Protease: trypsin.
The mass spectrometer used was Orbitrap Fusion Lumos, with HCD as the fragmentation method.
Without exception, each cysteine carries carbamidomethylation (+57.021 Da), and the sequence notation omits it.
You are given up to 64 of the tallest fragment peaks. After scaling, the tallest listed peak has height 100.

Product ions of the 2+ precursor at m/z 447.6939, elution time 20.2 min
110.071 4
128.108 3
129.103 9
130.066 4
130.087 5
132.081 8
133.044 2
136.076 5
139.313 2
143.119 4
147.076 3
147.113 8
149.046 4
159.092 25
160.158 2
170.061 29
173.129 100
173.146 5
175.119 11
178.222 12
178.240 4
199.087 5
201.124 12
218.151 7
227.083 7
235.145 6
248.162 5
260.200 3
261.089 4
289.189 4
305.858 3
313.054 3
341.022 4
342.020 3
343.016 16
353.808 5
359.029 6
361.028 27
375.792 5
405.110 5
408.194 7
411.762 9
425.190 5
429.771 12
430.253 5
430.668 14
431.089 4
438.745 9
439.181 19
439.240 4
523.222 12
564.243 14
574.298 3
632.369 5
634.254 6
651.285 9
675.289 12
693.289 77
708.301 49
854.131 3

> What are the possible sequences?
WGQDCTK [99%]

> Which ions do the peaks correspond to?
147.11: y1, 248.16: y2, 408.19: y3, 523.22: y4, 651.29: y5, 708.30: y6, 129.10: y1-H2O, 130.09: y1-NH3, 634.25: y5-NH3, 439.18: prec-NH3++, 133.04: imm. C(cam), 159.09: imm. W

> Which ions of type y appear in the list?
y1, y2, y3, y4, y5 and y6.

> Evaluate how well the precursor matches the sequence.
Against the calculated m/z of 447.6924, the error is +3.5 ppm.

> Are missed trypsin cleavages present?
Missed cleavages: none.